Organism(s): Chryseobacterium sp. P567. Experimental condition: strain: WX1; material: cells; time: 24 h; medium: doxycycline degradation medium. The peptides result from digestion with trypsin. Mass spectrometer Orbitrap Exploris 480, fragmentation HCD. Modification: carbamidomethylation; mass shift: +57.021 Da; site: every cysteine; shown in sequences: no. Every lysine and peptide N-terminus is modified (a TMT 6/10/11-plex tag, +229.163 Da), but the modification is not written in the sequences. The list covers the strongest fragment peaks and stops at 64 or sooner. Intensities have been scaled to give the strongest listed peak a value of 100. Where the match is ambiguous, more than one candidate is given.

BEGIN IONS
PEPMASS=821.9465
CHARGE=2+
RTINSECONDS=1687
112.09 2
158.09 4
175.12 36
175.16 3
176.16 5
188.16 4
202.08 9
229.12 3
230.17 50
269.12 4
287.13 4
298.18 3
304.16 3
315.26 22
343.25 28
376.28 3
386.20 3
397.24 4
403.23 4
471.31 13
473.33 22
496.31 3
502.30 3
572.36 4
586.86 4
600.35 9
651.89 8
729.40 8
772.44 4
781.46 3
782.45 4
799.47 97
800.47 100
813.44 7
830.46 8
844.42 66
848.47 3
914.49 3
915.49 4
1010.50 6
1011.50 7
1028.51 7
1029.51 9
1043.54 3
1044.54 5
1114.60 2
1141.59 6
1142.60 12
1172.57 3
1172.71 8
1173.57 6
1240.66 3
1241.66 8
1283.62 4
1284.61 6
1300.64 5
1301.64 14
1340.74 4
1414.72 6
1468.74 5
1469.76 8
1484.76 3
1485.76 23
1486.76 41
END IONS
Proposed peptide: IQEEDPSLVVER
P(correct): 0.99
Formula: C68[13C]4H120N17[15N]O25
Error: +0.5 ppm
Intensity explained: 69%
Bonds covered: 10 of 11
Precursor neutral mass: 1641.878 Da
Peak annotations:
y1: 175.12
y2: 304.16
y3: 403.23
y4: 502.30
y7: 799.47
y8: 914.49
y9: 1043.54
y10: 1172.57
y11: 1300.64
b1: 343.25
b2: 471.31
b3: 600.35
b4: 729.40
b5: 844.42
b7: 1028.51
b8: 1141.59
b9: 1240.66
y1-NH3: 158.09
y2-NH3: 287.13
y3-NH3: 386.20
y7-H2O: 781.46
b7-H2O: 1010.50
a1: 315.26
a3: 572.36
p-NH3++: 813.44
VE internal: 229.12
PSL internal: 298.18
PSLV internal: 397.24
PSLVV internal: 496.31
Imm-R-NH3: 112.09
whole tag: 230.17
y7 isotope: 800.47
b7-H2O isotope: 1011.50
b7 isotope: 1029.51